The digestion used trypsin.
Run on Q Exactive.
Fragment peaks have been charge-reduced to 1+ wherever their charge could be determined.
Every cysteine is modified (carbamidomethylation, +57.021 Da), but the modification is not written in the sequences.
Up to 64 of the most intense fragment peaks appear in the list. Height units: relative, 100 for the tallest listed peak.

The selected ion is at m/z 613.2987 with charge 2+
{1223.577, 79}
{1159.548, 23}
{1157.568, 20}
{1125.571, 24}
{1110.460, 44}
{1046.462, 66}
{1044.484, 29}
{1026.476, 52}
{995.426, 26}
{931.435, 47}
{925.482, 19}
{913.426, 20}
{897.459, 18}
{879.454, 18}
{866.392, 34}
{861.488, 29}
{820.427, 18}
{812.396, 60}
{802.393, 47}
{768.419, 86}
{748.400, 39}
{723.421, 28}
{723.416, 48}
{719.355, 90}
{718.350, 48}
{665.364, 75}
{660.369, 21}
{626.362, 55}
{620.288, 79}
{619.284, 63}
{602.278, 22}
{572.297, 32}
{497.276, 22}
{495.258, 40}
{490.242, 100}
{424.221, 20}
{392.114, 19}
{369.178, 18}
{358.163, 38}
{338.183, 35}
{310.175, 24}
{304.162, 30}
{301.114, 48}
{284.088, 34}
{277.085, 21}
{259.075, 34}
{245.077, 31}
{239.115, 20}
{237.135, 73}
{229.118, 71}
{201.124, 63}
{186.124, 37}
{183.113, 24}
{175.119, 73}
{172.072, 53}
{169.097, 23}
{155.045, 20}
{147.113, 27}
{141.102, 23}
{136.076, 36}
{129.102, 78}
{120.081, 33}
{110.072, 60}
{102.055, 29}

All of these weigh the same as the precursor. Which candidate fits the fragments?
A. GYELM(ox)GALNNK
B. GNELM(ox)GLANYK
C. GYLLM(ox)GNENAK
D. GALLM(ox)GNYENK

Candidate B: GNELM(ox)GLANYK. The number of matched b and y ions is 1 for A, 9 for B, 1 for C and 1 for D.

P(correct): 0.99
Peaks accounted for: 102.055 [imm(E)]; 129.102 [y1-H2O]; 136.076 [imm(Y)]; 147.113 [y1]; 155.045 [b2-NH3]; 172.072 [b2]; 284.088 [b3-NH3]; 301.114 [b3]; 310.175 [y2]; 424.221 [y3]; 495.258 [y4]; 665.364 [y6]; 748.400 [y7-CH4SO]; 812.396 [y7]; 861.488 [y8-CH4SO]; 925.482 [y8]